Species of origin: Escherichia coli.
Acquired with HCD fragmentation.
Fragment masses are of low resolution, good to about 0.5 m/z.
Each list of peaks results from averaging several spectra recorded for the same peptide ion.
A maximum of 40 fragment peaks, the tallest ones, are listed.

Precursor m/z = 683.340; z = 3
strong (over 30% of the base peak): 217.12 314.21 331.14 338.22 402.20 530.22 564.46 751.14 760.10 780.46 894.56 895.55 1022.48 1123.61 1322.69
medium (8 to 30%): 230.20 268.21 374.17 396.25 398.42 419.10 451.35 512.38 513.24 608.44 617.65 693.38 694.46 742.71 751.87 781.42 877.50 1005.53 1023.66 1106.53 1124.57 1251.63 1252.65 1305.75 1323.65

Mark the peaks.
894.56: y7+, 1022.48: y8+, 1322.69: y11+, 760.10: y13++, 1123.61: y9+, 402.20: b4+, 780.46: y6+, 564.46: y4+, 217.12: b2+, 331.14: b3+, 338.22: y2+, 895.55: y7+ M+1, 530.22: b5+, 314.21: b6++ or b3-NH3+, 1124.57: y9+ M+1, 877.50: y7-NH3+, 693.38: y5+, 1023.66: y8+ M+1, 451.35: y3+, 1323.65: y11+ M+1, 781.42: y6+ M+1, 1251.63: y10+, 742.71: b14++, 374.17: a4+, 1005.53: y8-NH3+, 1252.65: y10+ M+1, 1106.53: y9-NH3+

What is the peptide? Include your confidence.
SENAQPVAQTQNSELIYR
How sure: 99%
Not ruled out: -

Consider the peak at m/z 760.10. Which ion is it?
That's y13++ at m/z 760.10, in other words the last 13 residues (PVAQTQNSELIYR), charge 2+.

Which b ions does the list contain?
b2, b3, b4, b5 and b14.